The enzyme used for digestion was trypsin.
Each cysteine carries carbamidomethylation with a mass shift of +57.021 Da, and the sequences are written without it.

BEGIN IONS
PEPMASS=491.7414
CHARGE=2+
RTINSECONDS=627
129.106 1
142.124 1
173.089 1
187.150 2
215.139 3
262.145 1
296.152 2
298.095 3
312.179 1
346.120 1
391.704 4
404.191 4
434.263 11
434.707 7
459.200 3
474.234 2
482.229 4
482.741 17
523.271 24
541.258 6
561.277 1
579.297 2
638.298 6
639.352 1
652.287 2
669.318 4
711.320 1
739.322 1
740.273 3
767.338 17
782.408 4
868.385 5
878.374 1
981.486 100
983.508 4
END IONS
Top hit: EALQHCPK - confident, 99%
Calculated mass: 981.4702 Da; Measured neutral mass: 981.468 Da; Order not shown by the fragments: E1-A2, P7-K8
Peaks accounted for: 541.258: y(4), 669.318: y(5), 782.408: y(6), 391.704: y(6)++, 579.297: b(5), 739.322: b(6), 652.287: y(5)-NH3, 561.277: b(5)-H2O, 482.741: prec-H2O++